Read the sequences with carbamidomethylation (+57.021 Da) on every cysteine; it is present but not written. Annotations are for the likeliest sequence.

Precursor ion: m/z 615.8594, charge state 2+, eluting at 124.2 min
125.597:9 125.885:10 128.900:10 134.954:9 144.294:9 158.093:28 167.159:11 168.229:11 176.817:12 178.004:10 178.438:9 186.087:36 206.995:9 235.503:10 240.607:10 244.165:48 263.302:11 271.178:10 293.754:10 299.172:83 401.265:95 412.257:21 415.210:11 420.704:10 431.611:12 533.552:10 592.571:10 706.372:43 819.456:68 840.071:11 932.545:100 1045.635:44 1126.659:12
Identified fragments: 244.165 = y2 +PK, 706.372 = y6, 819.456 = y7 +I, 932.545 = y8 +L, 1045.635 = y9 +L, 186.087 = b2 +NA, 299.172 = b3 +L, 412.257 = b4 +L, 158.093 = a2, 271.178 = a3
Matches: {"NALLITVFDPK": 0.99}
Mods: none
Chemical formula: C58H95N13O16
Monoisotopic mass: 1229.7020 Da
Intensity explained: 60%
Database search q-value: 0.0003
Protein's organism: Saccharomyces cerevisiae
Measured neutral mass: 1229.704 Da
Order not shown by the fragments: N1-A2, T6-D9, P10-K11

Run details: The sample was taken from Saccharomyces cerevisiae. The study maps lysine succinylation of proteins in purified mitochondria of Saccharomyces cerevisiae. Mitoplasts from wild type and an LSC1 deletion strain (succinyl-CoA ligase subunit) were analysed in biological triplicates, with anti-succinyllysine enrichment and a protein background aliquot. Sample conditions: material: mitochondria (mitoplasts); genotype: wild type; extract: anti-succinyllysine enrichment. Protease used: trypsin. Instrument and fragmentation method: LTQ Orbitrap Elite, HCD.